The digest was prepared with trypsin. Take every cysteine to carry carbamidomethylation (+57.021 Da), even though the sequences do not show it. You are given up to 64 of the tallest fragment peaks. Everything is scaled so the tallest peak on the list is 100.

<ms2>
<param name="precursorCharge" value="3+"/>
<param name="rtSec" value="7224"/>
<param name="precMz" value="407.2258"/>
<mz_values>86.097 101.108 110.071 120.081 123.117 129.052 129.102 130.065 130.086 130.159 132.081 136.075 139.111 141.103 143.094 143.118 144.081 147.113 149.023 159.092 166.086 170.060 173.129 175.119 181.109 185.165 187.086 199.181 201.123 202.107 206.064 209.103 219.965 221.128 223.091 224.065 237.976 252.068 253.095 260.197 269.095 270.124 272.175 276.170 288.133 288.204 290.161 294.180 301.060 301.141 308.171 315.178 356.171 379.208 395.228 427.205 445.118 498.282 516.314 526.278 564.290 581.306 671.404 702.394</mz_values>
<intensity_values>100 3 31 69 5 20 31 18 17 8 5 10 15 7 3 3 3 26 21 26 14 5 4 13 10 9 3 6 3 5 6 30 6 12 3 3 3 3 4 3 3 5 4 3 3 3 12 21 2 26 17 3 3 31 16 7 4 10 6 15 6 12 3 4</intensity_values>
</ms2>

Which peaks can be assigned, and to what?
86.097  imm(L/I)
120.081  imm(F)
129.102  y1-H2O
110.071  imm(H)
379.208  b4
209.103  b2
159.092  imm(W)
147.113  y1
294.180  y2
308.171  b3
130.086  y1-NH3
395.228  y3
526.278  b5
581.306  y4
290.161  b3-H2O
181.109  a2
498.282  a5
270.124  internal WT-H2O
288.133  internal WT
276.170  y2-H2O
101.108  imm(K)

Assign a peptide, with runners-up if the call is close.
HAVAFLWTFK
Estimated confidence: almost certain, 99%

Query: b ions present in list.
b2, b3, b4 and b5.

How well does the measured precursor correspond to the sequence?
With a calculated m/z of 407.2256, the error comes to +0.5 ppm.